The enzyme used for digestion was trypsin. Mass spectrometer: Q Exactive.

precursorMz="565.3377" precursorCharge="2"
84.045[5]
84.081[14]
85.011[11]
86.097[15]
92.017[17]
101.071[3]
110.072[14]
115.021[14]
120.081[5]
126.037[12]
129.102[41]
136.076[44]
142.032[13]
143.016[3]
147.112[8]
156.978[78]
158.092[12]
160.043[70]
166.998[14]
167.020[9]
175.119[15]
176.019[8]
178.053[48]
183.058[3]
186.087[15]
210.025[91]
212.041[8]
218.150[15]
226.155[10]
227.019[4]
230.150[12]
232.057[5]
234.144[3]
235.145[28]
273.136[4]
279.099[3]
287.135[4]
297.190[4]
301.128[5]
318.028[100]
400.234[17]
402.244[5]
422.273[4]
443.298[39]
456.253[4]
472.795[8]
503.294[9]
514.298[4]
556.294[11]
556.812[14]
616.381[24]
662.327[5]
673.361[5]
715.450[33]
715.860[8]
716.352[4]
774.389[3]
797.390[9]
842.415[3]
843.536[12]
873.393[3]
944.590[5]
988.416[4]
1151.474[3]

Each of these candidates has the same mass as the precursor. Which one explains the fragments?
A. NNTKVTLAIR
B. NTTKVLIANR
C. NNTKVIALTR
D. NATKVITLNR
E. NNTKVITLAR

NATKVITLNR, candidate D. b and y ions with a match: 1 for A, 1 for B, 1 for C, 12 for D and 1 for E.

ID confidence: 0.99
Ion assignments: 84.081 is K-NH3 immonium, 86.097 is L/I immonium, 158.092 is a2, 175.119 is y1, 186.087 is b2, 287.135 is b3, 402.244 is y3, 422.273 is y7 2+, 472.795 is y8 2+, 503.294 is y4, 514.298 is b5, 616.381 is y5, 715.450 is y6, 843.536 is y7, 944.590 is y8